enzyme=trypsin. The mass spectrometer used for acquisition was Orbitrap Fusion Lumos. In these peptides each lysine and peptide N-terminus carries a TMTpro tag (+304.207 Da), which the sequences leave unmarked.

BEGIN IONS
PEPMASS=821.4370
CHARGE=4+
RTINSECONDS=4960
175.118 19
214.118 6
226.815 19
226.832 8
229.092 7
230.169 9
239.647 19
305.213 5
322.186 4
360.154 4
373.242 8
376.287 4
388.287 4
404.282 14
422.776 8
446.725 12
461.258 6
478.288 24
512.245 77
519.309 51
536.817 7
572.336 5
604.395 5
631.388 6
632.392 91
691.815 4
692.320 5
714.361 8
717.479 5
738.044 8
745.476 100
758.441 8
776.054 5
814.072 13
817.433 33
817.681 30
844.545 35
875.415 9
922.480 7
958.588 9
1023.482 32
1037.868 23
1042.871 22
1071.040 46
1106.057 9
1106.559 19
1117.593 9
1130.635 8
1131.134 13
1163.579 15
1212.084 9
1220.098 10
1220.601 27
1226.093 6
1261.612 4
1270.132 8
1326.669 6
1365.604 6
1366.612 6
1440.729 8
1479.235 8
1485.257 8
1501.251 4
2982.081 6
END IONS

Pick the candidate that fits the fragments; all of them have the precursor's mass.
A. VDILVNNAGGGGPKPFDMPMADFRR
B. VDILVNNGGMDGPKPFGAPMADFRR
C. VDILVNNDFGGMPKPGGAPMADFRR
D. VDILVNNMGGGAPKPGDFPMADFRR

Choice A, VDILVNNAGGGGPKPFDMPMADFRR. Matched b and y ions per candidate: 16 for A, 12 for B, 12 for C and 12 for D.

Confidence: firm, 99%
Fragment ions: [(175.12, "y1"), (478.29, "y3"), (239.65, "y3(2+)"), (446.73, "y7(2+)"), (1023.48, "y8"), (512.25, "y8(2+)"), (691.82, "y11(2+)"), (1106.06, "y18(2+)"), (1220.10, "y20(2+)"), (404.28, "b1"), (519.31, "b2"), (632.39, "b3"), (745.48, "b4"), (844.55, "b5"), (958.59, "b6"), (1130.64, "b17(2+)"), (461.26, "y3-NH3"), (875.42, "y7-NH3"), (1365.60, "y11-NH3"), (376.29, "a1"), (604.40, "a3"), (717.48, "a4"), (214.12, "VN internal"), (229.09, "NN internal"), (360.15, "PFD internal"), (305.21, "intact tag"), (692.32, "y11(2+) 13C"), (1106.56, "y18(2+) 13C"), (1131.13, "b17(2+) 13C"), (1220.60, "y20(2+) 13C"), (1366.61, "y11-NH3 13C")]